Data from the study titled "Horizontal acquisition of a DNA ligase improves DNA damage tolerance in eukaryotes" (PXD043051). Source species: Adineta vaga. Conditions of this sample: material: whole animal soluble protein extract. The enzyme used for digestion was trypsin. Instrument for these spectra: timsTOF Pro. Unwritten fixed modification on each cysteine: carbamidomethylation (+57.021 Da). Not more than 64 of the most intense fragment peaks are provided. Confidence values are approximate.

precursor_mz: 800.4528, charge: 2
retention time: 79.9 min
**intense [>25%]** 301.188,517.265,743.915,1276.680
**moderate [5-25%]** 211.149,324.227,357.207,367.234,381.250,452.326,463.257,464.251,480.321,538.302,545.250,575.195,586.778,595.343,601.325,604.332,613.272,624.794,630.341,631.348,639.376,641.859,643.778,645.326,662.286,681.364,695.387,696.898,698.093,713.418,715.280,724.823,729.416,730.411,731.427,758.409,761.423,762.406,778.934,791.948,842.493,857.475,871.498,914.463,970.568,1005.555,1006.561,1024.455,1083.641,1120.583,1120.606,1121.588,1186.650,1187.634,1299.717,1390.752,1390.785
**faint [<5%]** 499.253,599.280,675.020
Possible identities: {"IPLGVDYLVITDPGK": 0.99}
Chemical formula: C75H122N16O22 | Calculated monoisotopic mass: 1598.8920 Da | Mass error: -0.6 ppm
Peak assignments: y3 = 301.188, y5 = 517.265, y6 = 630.341, y7 = 729.416, y8 = 842.493, y9 = 1005.555, y10 = 1120.583, y12 = 1276.680, y13(2+) = 695.387, y14(2+) = 743.915, b3 = 324.227, b4 = 381.250, b5 = 480.321, b6 = 595.343, b7 = 758.409, b8 = 871.498, b9 = 970.568, b10 = 1083.641, b12 = 1299.717, y5-18 = 499.253, y11-18(2+) = 601.325, a5 = 452.326, a7 = 730.411, precursor-17(2+) = 791.948, int(PLGV) = 367.234, int(PLGVDY) = 645.326, y10 iso1 = 1121.588